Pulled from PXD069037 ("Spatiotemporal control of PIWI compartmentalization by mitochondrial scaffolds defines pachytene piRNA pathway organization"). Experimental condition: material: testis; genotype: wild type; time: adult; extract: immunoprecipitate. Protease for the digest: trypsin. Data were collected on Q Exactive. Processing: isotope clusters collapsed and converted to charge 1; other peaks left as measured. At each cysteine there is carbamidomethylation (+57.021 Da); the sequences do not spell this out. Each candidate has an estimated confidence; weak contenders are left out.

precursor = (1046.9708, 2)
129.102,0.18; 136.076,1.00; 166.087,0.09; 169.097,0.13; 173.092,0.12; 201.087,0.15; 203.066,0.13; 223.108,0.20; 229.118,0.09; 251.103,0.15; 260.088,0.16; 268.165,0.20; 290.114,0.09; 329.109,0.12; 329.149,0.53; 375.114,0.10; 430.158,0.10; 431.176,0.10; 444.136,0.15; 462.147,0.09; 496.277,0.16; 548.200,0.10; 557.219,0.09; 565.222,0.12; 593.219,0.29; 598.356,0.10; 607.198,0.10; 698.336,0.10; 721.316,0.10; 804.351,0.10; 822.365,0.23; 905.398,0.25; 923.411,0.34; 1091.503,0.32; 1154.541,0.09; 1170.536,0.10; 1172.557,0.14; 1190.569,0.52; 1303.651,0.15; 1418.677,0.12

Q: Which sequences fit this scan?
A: AEDNYKTTPAVLDSDGSYF
Est. probability: 99%

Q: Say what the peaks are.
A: [(136.076, "imm(Y)"), (329.149, "y2"), (1190.569, "b11"), (923.411, "b8"), (1091.503, "b10"), (593.219, "b5"), (905.398, "b8-H2O"), (822.365, "b7"), (268.165, "internal-PAV"), (223.108, "internal-SY-CO"), (496.277, "internal-PAVLD"), (260.088, "internal-SDG"), (1303.651, "b12"), (201.087, "b2"), (251.103, "internal-SY"), (1172.557, "b11-H2O"), (203.066, "internal-DS"), (169.097, "internal-PA"), (173.092, "a2"), (1418.677, "b13"), (565.222, "a5"), (721.316, "b6"), (1170.536, "y11"), (430.158, "b4"), (431.176, "internal-LDSD"), (375.114, "internal-DSDG"), (804.351, "b7-H2O"), (229.118, "internal-LD"), (166.087, "y1")]

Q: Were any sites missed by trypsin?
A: 1: after K6.

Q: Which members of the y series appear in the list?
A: y1, y2 and y11.

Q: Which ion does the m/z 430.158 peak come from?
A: For m/z 430.158, the assignment is b4: the first 4 residues (AEDN), charge 1+.